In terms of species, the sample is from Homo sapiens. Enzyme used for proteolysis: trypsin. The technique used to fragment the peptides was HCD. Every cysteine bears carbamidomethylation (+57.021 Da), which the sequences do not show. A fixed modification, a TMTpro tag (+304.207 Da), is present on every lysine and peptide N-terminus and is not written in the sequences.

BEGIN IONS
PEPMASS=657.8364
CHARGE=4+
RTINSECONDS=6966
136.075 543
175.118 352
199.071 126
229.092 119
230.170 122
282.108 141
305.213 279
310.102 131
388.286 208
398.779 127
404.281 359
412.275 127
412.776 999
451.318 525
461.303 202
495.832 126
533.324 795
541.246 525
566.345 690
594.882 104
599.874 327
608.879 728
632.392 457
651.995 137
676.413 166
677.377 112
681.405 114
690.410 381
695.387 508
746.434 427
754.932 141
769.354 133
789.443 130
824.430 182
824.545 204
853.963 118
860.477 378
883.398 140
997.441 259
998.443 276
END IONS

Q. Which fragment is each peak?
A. 451.318 = y1, 566.345 = y2, 695.387 = y3, 824.430 = y4, 824.545 = b2, 412.776 = b2++, 461.303 = b3++, 608.879 = b6++, 690.410 = b7++, 754.932 = b8++, 677.377 = y3-H2O, 599.874 = b6-H2O++, 681.405 = b7-H2O++, 789.443 = b9-H3PO4++, 853.963 = b10-H3PO4++, 136.075 = imm Y, 305.213 = whole tag

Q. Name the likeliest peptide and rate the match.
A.
* SKPPPTYES[Phospho]EEEDK (probable)
* SKPPPT[Phospho]YESEEEDK (unlikely)
The site of the modification is ambiguous.